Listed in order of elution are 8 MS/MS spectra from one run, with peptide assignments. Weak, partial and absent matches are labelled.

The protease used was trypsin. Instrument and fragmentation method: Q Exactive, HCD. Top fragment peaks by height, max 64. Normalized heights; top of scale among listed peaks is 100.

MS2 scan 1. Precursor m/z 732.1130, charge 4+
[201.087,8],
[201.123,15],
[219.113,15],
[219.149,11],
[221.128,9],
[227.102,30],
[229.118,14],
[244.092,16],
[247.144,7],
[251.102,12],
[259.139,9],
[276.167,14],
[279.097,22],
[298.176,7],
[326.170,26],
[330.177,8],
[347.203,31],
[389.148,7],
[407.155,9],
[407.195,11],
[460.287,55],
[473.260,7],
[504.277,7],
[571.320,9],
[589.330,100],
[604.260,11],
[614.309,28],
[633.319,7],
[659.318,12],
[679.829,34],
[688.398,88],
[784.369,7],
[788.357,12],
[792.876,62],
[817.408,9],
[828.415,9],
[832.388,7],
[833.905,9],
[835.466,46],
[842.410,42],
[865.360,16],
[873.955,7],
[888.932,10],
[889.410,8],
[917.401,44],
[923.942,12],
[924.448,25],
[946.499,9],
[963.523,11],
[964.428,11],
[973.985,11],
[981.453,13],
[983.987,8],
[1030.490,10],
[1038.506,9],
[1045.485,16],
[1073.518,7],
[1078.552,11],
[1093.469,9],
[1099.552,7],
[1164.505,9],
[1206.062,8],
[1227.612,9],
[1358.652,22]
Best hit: TPSPISHLHEQMPEVYDQFVEIATR at M+1
Reliability: 99%
Labelled peaks: y5 (589.33), y6 (688.40), b14^2 (792.88), y4 (460.29), y7 (835.47), b15^2 (842.41), b12^2 (679.83), y3 (347.20), internal PE (227.10), b11^2 (614.31), internal PEV (326.17), b16^2 M+1 (924.45), b12 (1358.65), internal YD (279.10), b18^2 (1045.49), internal DQ (244.09), internal IS (201.12), y2 (276.17), internal EV (229.12), b17^2 (981.45), b16^2 (923.94), internal YD-CO (251.10), internal FV-CO (219.15), y9 (1078.55), internal PEVYD (604.26), y8 (963.52), y5-H2O (571.32), b11 (1227.61), y2-NH3 (259.14), internal YDQ (407.16), b15-NH3^2 (833.91), y8-NH3 (946.50), y3-NH3 (330.18), internal FV (247.14), y8-H2O^2 (473.26), b14-NH3^2 (784.37), b10 (1099.55), internal SPI (298.18), internal EQM (389.15)

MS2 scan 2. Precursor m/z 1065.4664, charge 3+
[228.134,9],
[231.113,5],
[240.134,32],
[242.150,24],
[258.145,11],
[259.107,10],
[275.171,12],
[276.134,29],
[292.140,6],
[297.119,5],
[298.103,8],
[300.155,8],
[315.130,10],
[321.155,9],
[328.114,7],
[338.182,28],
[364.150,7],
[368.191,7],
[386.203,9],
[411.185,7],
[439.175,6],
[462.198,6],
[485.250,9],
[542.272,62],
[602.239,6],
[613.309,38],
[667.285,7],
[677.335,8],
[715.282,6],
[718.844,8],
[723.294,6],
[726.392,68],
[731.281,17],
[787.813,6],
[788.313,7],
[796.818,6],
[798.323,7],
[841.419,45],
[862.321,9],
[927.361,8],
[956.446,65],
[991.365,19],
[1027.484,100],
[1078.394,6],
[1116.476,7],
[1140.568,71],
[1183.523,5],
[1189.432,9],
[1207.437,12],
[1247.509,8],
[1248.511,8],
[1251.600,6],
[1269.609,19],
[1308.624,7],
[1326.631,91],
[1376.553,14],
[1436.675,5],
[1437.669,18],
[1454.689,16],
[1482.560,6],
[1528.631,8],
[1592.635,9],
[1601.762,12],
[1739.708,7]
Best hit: GSLQPGHM[+15.9949]YEMESEFQGELADDLAGFYR at M+1
Reliability: 95%
Labelled peaks: y9 (1027.48), y12 (1326.63), y10 (1140.57), y6 (726.39), y8 (956.45), y4 (542.27), y7 (841.42), y5 (613.31), b3-H2O (240.13), internal FQ (276.13), y2 (338.18), internal LQ (242.15), y11 (1269.61), y13-NH3 (1437.67), internal PGHM[+15.9949]YE (731.28), y13 (1454.69), b12 (1376.55), y14 (1601.76), b3 (258.15), internal QGE (315.13), y2-NH3 (321.16), b4 (386.20), b14 (1592.64), y3 (485.25), b11 M+1 (1248.51), b7 (677.34), b14-CH4SO (1528.63), internal GEL (300.16), b11 (1247.51), y13-H2O^2 (718.84), b14-NH3^2 (788.31), y12-H2O (1308.62), b10 (1116.48), b4-H2O (368.19), b15 (1739.71), internal SEF (364.15), b14^2 (796.82), internal PGHM[+15.9949] (439.18), internal PGHM[+15.9949]Y (602.24), internal PGH (292.14), internal EFQG (462.20), b14-H2O^2 (787.81), y11-H2O (1251.60), b13-H2O^2 (723.29), internal QGE-H2O (297.12), y13-H2O (1436.68), b11-CH4SO (1183.52)

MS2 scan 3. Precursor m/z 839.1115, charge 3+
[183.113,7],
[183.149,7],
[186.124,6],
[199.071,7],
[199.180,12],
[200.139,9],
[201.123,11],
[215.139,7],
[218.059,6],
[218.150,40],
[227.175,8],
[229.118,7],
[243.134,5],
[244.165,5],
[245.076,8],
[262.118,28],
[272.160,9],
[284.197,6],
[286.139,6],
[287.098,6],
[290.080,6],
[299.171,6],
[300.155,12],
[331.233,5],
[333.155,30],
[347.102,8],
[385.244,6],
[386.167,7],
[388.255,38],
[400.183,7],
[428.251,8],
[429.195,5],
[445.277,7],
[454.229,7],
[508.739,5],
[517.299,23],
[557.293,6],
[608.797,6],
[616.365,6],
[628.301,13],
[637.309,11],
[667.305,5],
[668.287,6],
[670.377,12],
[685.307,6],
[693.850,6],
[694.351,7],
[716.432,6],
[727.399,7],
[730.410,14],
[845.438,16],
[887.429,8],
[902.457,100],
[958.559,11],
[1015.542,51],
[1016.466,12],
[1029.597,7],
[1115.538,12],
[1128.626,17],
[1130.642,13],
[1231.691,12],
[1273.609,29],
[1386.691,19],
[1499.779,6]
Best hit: KLADELGC[+57.0215]EVTGLLLGDNVEGIAK at M+1
Reliability: 99%
Labelled peaks: y9 (902.46), y10 (1015.54), y2 (218.15), y4 (388.26), b12 (1273.61), y5 (517.30), b13 (1386.69), y11 (1128.63), y8 (845.44), y7 (730.41), b12-H2O^2 (628.30), internal LL-CO (199.18), b10 (1115.54), b6 (670.38), internal LAD (300.16), b9 (1016.47), y2-NH3 (201.12), b12^2 (637.31), y2-H2O (200.14), internal TGL (272.16), internal GC[+57.0215]E (347.10), internal LL (227.18), b8 (887.43), internal DE (245.08), b4 (428.25), internal EV (229.12), b7 (727.40), internal GDNV (386.17), internal LGDN (400.18), internal EL-CO (215.14), b13^2 M+1 (694.35), internal GDN (287.10), internal GC[+57.0215] (218.06), internal GLL (284.20), y6 (616.37), b13^2 (693.85), b5 (557.29), b14 (1499.78), b11^2 (608.80), internal LGD (286.14), internal C[+57.0215]E (290.08), internal TGLL (385.24), internal EL (243.13), internal LADE (429.20), b9^2 (508.74), y3 (331.23)

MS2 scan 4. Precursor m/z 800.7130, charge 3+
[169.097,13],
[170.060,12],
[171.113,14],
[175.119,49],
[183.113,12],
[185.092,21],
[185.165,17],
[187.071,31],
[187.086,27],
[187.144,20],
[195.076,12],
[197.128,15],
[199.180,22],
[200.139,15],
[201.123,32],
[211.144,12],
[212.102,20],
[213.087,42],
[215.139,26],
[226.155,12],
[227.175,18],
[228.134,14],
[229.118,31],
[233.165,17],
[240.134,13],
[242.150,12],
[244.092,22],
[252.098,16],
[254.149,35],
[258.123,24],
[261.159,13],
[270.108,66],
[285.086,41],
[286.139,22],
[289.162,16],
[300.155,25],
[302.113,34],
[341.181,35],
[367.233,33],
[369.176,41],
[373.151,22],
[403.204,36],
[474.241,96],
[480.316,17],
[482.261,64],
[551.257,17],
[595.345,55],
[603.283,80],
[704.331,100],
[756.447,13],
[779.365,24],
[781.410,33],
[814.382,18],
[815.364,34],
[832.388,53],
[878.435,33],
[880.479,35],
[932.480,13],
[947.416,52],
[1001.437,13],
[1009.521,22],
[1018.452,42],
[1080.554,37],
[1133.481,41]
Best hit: DPGVLIGEVEAWDADQTEANNR at M+1
Reliability: 99%
Labelled peaks: y6 (704.33), y4 (474.24), y5 (603.28), b3 (270.11), b5 (482.26), b6 (595.35), y7 (832.39), y8 (947.42), y1 (175.12), b2 (213.09), y9 (1018.45), b4 (369.18), y10 (1133.48), b11 (1080.55), y3 (403.20), internal PGV (254.15), b9 (880.48), a4 (341.18), y7-NH3 (815.36), internal WD (302.11), b8 (781.41), internal PGVL (367.23), internal EV-CO (201.12), internal EV (229.12), internal GE (187.07), internal IGE (300.16), internal AW (258.12), internal AWD (373.15), b10 (1009.52), internal DQ (244.09), internal GEV (286.14), internal LI-CO (199.18), a2 (185.09), internal LI (227.18), y7-H2O (814.38), internal PGVLI (480.32), y2 (289.16), b3-H2O (252.10), internal IG (171.11), b2-H2O (195.08)

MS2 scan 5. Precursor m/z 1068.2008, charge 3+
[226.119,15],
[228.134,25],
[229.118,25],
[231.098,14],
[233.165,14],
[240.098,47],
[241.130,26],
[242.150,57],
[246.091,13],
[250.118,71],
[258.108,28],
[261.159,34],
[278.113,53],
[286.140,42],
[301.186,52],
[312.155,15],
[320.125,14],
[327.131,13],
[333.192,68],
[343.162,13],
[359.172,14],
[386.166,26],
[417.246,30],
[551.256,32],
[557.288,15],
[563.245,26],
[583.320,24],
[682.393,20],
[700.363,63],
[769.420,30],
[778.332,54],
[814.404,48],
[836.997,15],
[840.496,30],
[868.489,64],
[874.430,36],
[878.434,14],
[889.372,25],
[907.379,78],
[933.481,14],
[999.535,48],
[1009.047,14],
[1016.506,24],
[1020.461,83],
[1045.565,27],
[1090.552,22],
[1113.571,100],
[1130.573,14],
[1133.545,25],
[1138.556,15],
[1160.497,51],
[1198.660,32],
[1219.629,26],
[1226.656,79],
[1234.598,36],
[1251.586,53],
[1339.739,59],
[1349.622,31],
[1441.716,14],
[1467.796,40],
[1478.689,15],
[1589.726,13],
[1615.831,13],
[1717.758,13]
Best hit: TRPEVVSVMGGILQQEQDTLIENTDDWK at M+1
Reliability: 98%
Labelled peaks: b11 (1113.57), y8 (1020.46), b12 (1226.66), y7 (907.38), y2 (333.19), b8 (868.49), b13 (1339.74), internal LQ (242.15), y6 (778.33), y22-H2O^2 (1251.59), b9 (999.54), internal QE-H2O (240.10), b14 (1467.80), y10 (1234.60), a12 (1198.66), y11 (1349.62), b7 (769.42), a8 (840.50), internal QE (258.11), internal QQE (386.17), b2-NH3 (241.13), y4 (563.25), y7-H2O (889.37), y9 (1133.55), internal GGI (228.13), internal EV (229.12), b5 (583.32), b6 (682.39), b11^2 (557.29), internal MGGI (359.17), y14-NH3 (1717.76), internal MGG (246.09)

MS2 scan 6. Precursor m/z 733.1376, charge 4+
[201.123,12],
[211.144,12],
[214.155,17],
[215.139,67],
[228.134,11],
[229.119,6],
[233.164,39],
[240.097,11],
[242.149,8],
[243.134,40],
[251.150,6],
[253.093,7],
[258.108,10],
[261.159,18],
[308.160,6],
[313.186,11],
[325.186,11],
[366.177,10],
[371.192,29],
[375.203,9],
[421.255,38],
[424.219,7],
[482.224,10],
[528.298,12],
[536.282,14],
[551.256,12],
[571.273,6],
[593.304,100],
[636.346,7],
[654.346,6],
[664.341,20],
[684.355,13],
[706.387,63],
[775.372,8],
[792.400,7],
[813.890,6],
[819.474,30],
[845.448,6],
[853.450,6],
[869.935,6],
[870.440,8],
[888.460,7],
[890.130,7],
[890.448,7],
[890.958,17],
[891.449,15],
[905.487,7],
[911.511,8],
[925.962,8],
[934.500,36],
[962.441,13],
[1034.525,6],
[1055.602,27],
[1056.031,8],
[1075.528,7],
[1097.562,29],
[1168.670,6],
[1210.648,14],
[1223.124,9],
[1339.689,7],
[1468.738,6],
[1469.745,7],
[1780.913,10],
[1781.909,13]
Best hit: IEQIANLDHIPSKEELYDILGDFVR at M+2
Reliability: 98%
Labelled peaks: y5 (593.30), a2 (215.14), y6 (706.39), b2 (243.13), y3 (421.26), y8 (934.50), y7 (819.47), y9 (1097.56), b3 (371.19), y15^2 (890.96), internal QI-CO (214.16), y10 (1210.65), y4 (536.28), internal PSKEEL (684.36), y15 M+1 (1781.91), internal IP (211.14), internal LD-CO (201.12), internal QIA (313.19), internal EQ-H2O (240.10), internal NL (228.13), internal EQ (258.11), y15 (1780.91), internal LDH (366.18), internal QI (242.15), y12 M+1 (1469.75), y11 (1339.69), internal DH (253.09), b9 (1034.53), internal HI (251.15), internal LD (229.12), internal PSKEE (571.27), y12 (1468.74)

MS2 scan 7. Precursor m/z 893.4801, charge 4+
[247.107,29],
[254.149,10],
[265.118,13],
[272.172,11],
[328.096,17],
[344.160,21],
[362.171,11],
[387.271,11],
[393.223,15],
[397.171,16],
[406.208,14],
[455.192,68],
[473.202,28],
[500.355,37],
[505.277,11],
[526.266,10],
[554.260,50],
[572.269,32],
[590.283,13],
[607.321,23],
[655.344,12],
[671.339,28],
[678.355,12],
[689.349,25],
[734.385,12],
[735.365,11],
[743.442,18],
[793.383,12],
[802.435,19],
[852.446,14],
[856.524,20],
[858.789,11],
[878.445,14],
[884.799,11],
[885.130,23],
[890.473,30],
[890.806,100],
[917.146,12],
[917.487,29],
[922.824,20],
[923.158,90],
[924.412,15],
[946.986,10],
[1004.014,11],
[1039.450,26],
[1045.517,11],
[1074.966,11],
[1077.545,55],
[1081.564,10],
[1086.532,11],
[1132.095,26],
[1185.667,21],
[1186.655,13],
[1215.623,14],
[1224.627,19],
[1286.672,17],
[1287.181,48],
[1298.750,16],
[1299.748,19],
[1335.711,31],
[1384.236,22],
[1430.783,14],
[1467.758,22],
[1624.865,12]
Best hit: EPYTVVIPPPNVTGVLHMGHMLN[+0.9840]NTIQDILVR at M+2
Reliability: 60%
Next best: EPYTVVIPPPNVTGVLHMGHMLNN[+0.9840]TIQDILVR at M+2 [30%]
Labelled peaks, assuming the first: y24^3 (890.81), y25^3 (923.16), y23^2 (1287.18), y4 (500.36), b5-H2O (572.27), y24^2 (1335.71), internal YT-H2O (247.11), b6-H2O (671.34), b4-H2O (473.20), y20^2 (1132.10), b6 (689.35), y25^2 (1384.24), y7 (856.52), y11 (1299.75), b7 (802.44), y6 (743.44), y15^2 (878.45), y12 (1430.78), internal PPPN (406.21), y10 (1186.66), b5 (590.28), internal YT (265.12), y14 (1624.87), internal PPPNV (505.28), a3 (362.17), y3 (387.27), y16^2 (946.99), y19^2 (1081.56)

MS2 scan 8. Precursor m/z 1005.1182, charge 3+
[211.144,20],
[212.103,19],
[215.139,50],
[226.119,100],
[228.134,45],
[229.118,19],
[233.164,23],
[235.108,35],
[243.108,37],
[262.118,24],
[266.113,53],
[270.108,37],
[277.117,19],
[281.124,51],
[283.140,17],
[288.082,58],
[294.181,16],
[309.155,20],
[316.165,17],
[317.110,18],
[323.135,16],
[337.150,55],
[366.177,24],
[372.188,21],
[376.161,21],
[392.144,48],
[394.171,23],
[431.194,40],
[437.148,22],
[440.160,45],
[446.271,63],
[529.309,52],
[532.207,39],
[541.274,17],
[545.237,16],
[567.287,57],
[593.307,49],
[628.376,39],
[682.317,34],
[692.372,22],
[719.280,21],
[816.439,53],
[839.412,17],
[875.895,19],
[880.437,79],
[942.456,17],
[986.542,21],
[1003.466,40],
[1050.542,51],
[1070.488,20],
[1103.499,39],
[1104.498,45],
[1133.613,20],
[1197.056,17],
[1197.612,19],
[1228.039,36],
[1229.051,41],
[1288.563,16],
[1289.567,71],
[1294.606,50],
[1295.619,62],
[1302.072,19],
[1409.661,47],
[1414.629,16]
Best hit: GQGPAFDN[+0.9840]SLFEDFC[+57.0215]EFGLGMVM[+15.9949]GNKK at M+1
Reliability: 75%
Next best: GQGPAFDNSLFEDFC[+57.0215]EFGLGMVM[+15.9949]GNKK at M+2 [10%]
Deamidation and a 13C precursor both add about 1 Da.
Labelled peaks, assuming the first: y8 (880.44), y4 (446.27), y8-CH4SO (816.44), y5-CH4SO (529.31), y10 (1050.54), y5 (593.31), y19-NH3^2 (1104.50), y6-CH4SO (628.38), b3 (243.11), y21^2 (1228.04), b5-NH3 (394.17), y6 (692.37), y10-CH4SO (986.54), y11-CH4SO (1133.61), y11 (1197.61), b4-NH3 (323.14)